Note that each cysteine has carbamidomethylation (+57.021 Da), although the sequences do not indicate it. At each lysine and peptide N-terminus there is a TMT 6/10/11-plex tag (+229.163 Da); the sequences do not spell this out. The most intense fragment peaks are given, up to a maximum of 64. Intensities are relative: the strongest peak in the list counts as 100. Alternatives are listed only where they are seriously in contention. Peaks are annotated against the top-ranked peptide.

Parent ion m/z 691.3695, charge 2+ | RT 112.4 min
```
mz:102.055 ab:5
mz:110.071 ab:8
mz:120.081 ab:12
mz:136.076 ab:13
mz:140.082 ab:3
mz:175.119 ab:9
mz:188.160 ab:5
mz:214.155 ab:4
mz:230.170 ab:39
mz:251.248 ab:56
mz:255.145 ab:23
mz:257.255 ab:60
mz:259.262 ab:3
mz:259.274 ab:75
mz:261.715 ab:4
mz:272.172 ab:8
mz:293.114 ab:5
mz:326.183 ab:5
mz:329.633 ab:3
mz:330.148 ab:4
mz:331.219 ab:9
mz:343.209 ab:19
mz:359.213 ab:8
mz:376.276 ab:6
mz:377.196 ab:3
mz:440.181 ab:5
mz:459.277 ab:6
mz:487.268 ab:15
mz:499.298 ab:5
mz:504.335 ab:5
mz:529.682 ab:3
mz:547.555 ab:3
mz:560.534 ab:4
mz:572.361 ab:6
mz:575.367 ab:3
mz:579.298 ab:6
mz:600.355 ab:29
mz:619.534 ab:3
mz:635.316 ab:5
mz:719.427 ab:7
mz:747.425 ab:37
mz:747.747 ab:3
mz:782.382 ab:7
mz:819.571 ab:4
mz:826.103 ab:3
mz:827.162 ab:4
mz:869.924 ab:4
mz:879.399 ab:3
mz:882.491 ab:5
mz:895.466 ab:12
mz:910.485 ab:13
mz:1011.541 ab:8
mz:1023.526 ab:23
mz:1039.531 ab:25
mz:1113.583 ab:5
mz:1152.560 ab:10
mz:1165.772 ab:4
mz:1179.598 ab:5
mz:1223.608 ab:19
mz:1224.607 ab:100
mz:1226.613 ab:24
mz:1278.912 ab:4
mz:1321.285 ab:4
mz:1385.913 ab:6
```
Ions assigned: y1 at 175.119, y2 at 272.172, y3 at 343.209, y5 at 635.316, y6 at 782.382, y7 at 895.466, y8 at 1023.526, b1 at 359.213, b2 at 487.268, b3 at 600.355, b4 at 747.425, b5 at 910.485, b6 at 1039.531, y2-NH3 at 255.145, y3-NH3 at 326.183, a1 at 331.219, a2 at 459.277, a3 at 572.361, a4 at 719.427, a5 at 882.491, a6 at 1011.541, internal FYE at 440.181, imm. E at 102.055, imm. F at 120.081, imm. Y at 136.076, intact tag at 230.170
Putative IDs:
- EQLFYEAPR (99%)
Modified residues: only the fixed ones | Elemental formula: C61[13C]4H97N14[15N]O18 | Calculated mass: 1380.7241 Da | Error: +0.3 ppm | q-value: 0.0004 | Measured neutral mass: 1380.724 Da | Order taken from the database: none

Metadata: In terms of species, the sample is from Mytilus galloprovincialis. The sample: run type: fraction series; material: gills; mixed conditions: control, solvent control (acetone) and TDCPP 10 µg/L at 7 and 28 days; extract: high pH reversed-phase peptide fraction; fraction: fraction 3. Proteins were digested with trypsin. Mass spectrometer: LTQ Orbitrap Elite.